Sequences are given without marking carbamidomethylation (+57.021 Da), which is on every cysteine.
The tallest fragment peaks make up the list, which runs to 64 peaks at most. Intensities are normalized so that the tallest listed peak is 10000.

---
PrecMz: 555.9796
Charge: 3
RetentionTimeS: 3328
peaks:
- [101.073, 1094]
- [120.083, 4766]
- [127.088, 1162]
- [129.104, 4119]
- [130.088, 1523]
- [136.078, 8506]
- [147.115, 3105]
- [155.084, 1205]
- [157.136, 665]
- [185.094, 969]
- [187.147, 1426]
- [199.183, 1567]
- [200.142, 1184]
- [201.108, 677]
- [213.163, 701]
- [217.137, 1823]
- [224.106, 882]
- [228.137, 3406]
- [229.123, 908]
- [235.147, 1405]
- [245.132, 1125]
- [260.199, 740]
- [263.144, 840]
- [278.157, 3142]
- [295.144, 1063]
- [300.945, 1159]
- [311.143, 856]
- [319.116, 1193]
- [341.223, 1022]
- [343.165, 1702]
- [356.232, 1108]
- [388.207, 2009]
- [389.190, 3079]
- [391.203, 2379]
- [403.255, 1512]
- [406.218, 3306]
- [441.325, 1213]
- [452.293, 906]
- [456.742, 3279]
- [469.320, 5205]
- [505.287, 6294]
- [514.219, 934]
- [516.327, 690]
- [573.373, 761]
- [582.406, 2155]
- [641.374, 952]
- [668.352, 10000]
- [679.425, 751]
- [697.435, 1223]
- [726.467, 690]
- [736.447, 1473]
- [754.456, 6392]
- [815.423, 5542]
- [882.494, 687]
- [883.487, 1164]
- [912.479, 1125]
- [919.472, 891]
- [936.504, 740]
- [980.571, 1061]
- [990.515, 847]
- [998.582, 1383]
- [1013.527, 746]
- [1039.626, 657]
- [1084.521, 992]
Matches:
1. KLNILDGPFYVQMK (confidence 0.99)
Elemental formula: C78H124N18O20S
Precursor error: +12.6 ppm
Bonds covered: 11 of 13
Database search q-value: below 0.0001
Observed mass: 1664.917 Da
Stretches of unproven order: K1-N3
Matched peaks: 147.115 = y1, 278.157 = y2, 406.218 = y3, 505.287 = y4, 668.352 = y5, 815.423 = y6, 912.479 = y7, 456.742 = y7^2+, 1084.521 = y9, 356.232 = b3, 469.320 = b4, 582.406 = b5, 697.435 = b6, 754.456 = b7, 998.582 = b9, 129.104 = y1-H2O, 130.088 = y1-NH3, 388.207 = y3-H2O, 389.190 = y3-NH3, 452.293 = b4-NH3, 679.425 = b6-H2O, 736.447 = b7-H2O, 980.571 = b9-H2O, 441.325 = a4, 127.088 = int GP-CO, 155.084 = int GP, 200.142 = int LN-CO, 217.137 = int PF-CO, 228.137 = int LN, 229.123 = int LD, 235.147 = int YV-CO, 245.132 = int PF, 263.144 = int YV, 311.143 = int FY, 341.223 = int LNI, 391.203 = int YVQ, 101.073 = imm. Q, 120.083 = imm. F, 136.078 = imm. Y

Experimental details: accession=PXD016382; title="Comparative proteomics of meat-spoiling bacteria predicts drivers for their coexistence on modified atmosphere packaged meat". Conditions of this sample: material: bacterial cells; medium: meat simulation medium; time: exponential growth phase. Enzymatic digestion was performed using trypsin. Acquired on Q Exactive HF-X with HCD.